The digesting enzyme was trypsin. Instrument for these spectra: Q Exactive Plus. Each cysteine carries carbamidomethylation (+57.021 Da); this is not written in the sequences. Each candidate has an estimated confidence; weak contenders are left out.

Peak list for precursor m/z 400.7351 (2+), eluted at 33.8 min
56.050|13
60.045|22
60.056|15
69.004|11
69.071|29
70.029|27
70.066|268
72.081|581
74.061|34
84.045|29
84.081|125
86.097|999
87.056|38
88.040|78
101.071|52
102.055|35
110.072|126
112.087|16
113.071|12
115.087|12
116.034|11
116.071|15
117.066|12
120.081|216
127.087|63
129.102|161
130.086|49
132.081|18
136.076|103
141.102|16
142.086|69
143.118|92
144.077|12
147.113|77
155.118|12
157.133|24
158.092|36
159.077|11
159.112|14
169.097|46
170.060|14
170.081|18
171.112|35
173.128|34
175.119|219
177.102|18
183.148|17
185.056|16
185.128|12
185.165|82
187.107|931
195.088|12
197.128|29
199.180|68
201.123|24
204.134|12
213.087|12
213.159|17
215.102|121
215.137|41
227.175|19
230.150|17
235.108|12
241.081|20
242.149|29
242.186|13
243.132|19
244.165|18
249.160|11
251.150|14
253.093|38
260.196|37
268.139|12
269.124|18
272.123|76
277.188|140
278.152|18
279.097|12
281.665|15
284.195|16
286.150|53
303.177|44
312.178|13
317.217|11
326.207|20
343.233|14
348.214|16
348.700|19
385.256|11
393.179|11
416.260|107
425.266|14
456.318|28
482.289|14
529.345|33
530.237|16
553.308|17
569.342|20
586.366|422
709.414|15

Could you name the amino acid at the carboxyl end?
Arginine, written R.

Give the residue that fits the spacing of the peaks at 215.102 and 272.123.
The two peaks differ by 57.021; this matches glycine (G), residue mass 57.021.

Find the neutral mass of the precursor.
799.456 Da; that is (m/z − 1.00728) times 2.

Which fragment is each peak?
y1 175.119
y2 303.177
y3 416.260
y4 529.345
y5 586.366
b2 215.102
b3 272.123
y1-NH3 158.092
y2-NH3 286.150
y5-NH3 569.342
a1 88.040
a2 187.107
int(GL-CO) 143.118
int(GL) 171.112
int(LL-CO) 199.180
int(LL) 227.175
int(LQ) 242.149
int(GLL) 284.195
immonium V 72.081
immonium Q-NH3 84.045
immonium L/I 86.097
immonium Q 101.071
immonium R-NH3 112.087

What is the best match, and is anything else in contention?
1) DVGLLQR (0.99)

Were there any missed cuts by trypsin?
Zero.

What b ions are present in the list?
b2 and b3.